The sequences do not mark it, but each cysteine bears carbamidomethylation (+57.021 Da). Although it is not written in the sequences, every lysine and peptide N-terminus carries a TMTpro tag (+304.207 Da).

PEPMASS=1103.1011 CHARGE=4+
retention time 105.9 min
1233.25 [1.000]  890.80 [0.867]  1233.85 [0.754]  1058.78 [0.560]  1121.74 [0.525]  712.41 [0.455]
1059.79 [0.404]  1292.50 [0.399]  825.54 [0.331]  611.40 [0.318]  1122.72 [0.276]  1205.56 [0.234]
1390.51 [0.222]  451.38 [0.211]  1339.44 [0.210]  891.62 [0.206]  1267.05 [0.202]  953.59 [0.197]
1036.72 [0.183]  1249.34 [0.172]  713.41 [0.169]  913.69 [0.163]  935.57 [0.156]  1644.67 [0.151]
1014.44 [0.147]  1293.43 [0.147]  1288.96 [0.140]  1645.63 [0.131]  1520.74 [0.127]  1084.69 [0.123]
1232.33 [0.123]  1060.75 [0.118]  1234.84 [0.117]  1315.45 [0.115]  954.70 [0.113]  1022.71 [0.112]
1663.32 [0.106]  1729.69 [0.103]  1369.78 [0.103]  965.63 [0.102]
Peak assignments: 451.38 [y1 +K] | 611.40 [y2 +C] | 712.41 [y3 +T] | 825.54 [y4 +L] | 953.59 [y5 +Q] | 1084.69 [y6 +M] | 1369.78 [y9 +GDL] | 913.69 [y13++] | 1267.05 [y20++] | 1315.45 [y21++ +P] | 1644.67 [y24++ +PEK] | 965.63 [b6] | 1022.71 [b7 +G] | 1121.74 [b8 +V] | 890.80 [b11++ +PEK] | 1205.56 [b17++] | 1292.50 [b19++ +SS] | 1390.51 [b21++ +PV] | 1520.74 [b23++ +ME] | 1663.32 [b26++ +GDL] | 935.57 [y5-H2O] | 713.41 [y3 isotope] | 954.70 [y5 isotope] | 1122.72 [b8 isotope]
Possible peptides:
* AYLTVLGVPEKPQISGFSSPVMEGDLMQLTCK via the M+1 peak: 0.80
* AYLTVLGVPEKPQ[Deamidated]ISGFSSPVMEGDLMQLTCK: 0.05
Either deamidation, or the instrument picked a heavier isotope.
Taxon: Homo sapiens

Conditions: Taxon: Homo sapiens. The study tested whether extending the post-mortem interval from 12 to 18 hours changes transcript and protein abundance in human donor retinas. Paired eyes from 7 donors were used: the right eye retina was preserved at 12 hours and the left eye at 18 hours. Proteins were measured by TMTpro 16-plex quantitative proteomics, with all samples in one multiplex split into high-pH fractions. Experimental condition: material: retina (macular punch inferior to fovea); mixed in multiplex: post-mortem interval 12 h and 18 h, 7 donors; fraction: high pH fraction 40% acetonitrile. Digested with trypsin. Instrument used: Orbitrap Eclipse. Fragmentation used: CID. The fragment scans are low resolution (about ±0.5 m/z).